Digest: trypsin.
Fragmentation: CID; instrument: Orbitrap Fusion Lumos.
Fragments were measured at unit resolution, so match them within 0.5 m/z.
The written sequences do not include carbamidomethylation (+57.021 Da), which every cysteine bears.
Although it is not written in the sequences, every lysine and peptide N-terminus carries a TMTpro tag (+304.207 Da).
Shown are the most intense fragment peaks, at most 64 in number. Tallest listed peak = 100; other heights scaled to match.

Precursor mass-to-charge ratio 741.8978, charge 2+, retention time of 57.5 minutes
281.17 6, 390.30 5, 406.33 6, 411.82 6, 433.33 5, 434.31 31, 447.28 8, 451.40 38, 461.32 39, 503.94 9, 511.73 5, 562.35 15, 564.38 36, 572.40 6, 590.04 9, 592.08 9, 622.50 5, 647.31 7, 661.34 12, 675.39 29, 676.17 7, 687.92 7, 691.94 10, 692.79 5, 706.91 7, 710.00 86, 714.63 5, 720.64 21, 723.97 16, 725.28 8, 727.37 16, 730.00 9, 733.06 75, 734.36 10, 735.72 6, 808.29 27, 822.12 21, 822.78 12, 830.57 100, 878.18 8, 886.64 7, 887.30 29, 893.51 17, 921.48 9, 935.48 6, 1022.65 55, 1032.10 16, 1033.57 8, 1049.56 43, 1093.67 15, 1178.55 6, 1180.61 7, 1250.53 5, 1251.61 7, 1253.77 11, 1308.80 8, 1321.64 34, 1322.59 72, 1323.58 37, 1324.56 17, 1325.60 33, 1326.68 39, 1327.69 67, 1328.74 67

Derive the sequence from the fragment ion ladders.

The precursor at m/z 741.8978 with charge 2+ has a neutral mass of 1481.781 Da.

Reading from the C-terminal end, the y series starts at water plus a proton (19.018):
y ion 390.30: +371.28 = a gap, left open
y ion 461.32: +71.02 = A
y ion 661.34: +200.02 = a gap, perhaps A + E, or L/I + S, or T + V
y ion 808.29: +146.95 = F
y ion 921.48: +113.19 = L/I
y ion 1049.56: +128.08 = Q
Going from the last y ion to the whole peptide (MH+): 433.23 = E with the terminal +304.21

b ions, from the N-terminus, starting at a proton (1.007):
b1 434.31: +433.30 = E with the terminal +304.21
b2 562.35: +128.04 = Q
b3 675.39: +113.04 = L/I
b5 893.51: +218.12 = a gap, perhaps A + F, or A + M(+15.99), or M + S
b6 1022.65: +129.14 = E
b7 1093.67: +71.02 = A
b8 1180.61: +86.94 = S
b ion 1308.80: +128.19 = a gap, perhaps Q, or A + G
How far from the last b ion to MH+ minus water? 155.98 = R

Between the cleavages of b 893.51 and y 661.34, by the precursor mass: 71.05 = A

Sequence with mass gaps: EQLFAEAS(128.19 Da)R. Any L could be I.

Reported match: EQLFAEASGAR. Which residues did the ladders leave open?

GA weighs 128.059, for the gap of 128.19.
The whole peptide comes to 1481.780 Da, against 1481.781 measured.

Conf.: 0.99
Explained peaks:
390.30  y4
461.32  y5
661.34  y7
808.29  y8
921.48  y9
1049.56  y10
434.31  b1
562.35  b2
675.39  b3
893.51  b5
1022.65  b6
1093.67  b7
1180.61  b8
1308.80  b10
572.40  y6-H2O
406.33  a1
647.31  a3
733.06  parent-H2O^2